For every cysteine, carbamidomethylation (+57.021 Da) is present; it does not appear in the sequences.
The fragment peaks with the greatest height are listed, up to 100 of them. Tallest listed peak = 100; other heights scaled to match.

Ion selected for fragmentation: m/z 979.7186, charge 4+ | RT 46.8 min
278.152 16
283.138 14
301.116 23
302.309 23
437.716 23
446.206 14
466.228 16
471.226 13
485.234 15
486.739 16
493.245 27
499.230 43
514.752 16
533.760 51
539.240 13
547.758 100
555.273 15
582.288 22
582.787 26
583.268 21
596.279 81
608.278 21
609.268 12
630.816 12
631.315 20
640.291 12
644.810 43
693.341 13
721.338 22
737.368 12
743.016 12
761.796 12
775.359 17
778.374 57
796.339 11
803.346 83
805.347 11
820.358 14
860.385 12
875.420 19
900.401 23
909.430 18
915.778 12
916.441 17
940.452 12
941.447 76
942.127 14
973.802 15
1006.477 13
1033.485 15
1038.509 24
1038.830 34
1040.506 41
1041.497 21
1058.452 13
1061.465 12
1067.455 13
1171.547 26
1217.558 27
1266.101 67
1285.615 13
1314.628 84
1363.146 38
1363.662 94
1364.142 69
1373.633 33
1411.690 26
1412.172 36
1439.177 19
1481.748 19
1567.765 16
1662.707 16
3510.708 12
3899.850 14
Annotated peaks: y2 at 278.15; int GPQ at 283.14; b4 at 446.21; y8 2+ at 471.23; y4 at 493.25; b9 2+ at 499.23; b10-NH3 2+ at 539.24; b10 2+ at 547.76; b11 2+ at 596.28; y5 at 608.28; b5 at 609.27; b12 2+ at 644.81; b13 2+ at 693.34; y7 at 778.37; b7 at 803.35; b8 at 900.40; b26 3+ at 915.78; y8 at 941.45; y27 3+ at 973.80; y29 3+ at 1038.51; y9 at 1040.51; y10 at 1171.55; y22 2+ at 1217.56; y23 2+ at 1266.10; y24 2+ at 1314.63; y25 2+ at 1363.15; b26-H2O 2+ at 1364.14; y26 2+ at 1411.69; y14 at 1567.77
Plausible peptides:
* YGPQYGHPPPPPPPPEYGPHADSPVLMVYGLDQSKM (confidence 0.99)
PTMs: none
Theoretical neutral mass: 3914.8437 Da
Explained intensity: 55%
Backbone bonds with an ion: 18 of 35
From protein: Heterogeneous nuclear ribonucleoprotein L (HNRNPL, P14866)
Taxon: Homo sapiens
Measured neutral mass: 3914.845 Da
Cleavage: one end was not made by the enzyme
Order not fixed by the main ion series: Y1-Q4, G6-H7, P15-D22, S23-L26, G30-L31, Q33-S34, K35-M36

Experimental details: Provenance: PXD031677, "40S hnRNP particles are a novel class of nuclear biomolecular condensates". The material is from Homo sapiens. Digestion protease: trypsin.